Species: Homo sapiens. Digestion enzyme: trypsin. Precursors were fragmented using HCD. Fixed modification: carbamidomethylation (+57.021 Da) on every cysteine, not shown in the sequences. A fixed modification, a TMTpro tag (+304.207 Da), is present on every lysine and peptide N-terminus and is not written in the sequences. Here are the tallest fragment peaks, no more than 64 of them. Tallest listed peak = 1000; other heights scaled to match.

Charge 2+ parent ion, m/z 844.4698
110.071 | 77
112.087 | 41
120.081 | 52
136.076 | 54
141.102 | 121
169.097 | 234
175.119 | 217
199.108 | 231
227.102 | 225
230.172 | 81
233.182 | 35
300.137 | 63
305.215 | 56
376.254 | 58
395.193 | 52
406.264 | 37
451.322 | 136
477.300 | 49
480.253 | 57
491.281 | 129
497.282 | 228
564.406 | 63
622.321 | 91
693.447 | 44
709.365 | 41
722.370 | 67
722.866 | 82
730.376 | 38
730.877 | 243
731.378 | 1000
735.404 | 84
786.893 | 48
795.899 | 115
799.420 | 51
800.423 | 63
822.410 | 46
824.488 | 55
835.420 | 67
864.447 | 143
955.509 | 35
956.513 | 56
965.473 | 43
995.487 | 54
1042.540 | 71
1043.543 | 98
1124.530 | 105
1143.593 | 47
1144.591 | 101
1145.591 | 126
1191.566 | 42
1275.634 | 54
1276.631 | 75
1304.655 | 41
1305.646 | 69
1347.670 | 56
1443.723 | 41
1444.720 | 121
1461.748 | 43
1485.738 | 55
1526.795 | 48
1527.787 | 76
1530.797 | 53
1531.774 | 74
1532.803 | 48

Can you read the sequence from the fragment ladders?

Precursor (2+) at m/z 844.4698: neutral mass 1686.925 Da.

y-ion series, C-terminus onward, starting at 19.018 (water plus a proton):
y1 451.322: +432.304 = K(+304.21)
y2 564.406: +113.084 = L/I
y3 693.447: +129.041 = E
y4 824.488: +131.041 = M
MH+ exceeds the last y ion by 863.44, corresponding to unidentified residues

Reading the b ions from the N-terminus, with a proton (1.007) as the start:
b1 376.254: +375.247 = A with the terminal +304.21
b2 491.281: +115.027 = D
b3 622.321: +131.040 = M
b4 735.404: +113.083 = L/I
b5 864.447: +129.043 = E
b6 995.487: +131.040 = M
b7 1124.530: +129.043 = E
Going from the last b ion to the whole peptide (MH+ minus water): 545.39 = a gap, perhaps K(+304.21) + L/I

Matched to ADMLEMELK, 1686.918 Da calc. Note that the steps do not separate L from I.

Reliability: confident
Fragment annotation:
451.322	y1
564.406	y2
693.447	y3
824.488	y4
376.254	b1
491.281	b2
622.321	b3
735.404	b4
864.447	b5
995.487	b6
1124.530	b7
305.215	cleaved tag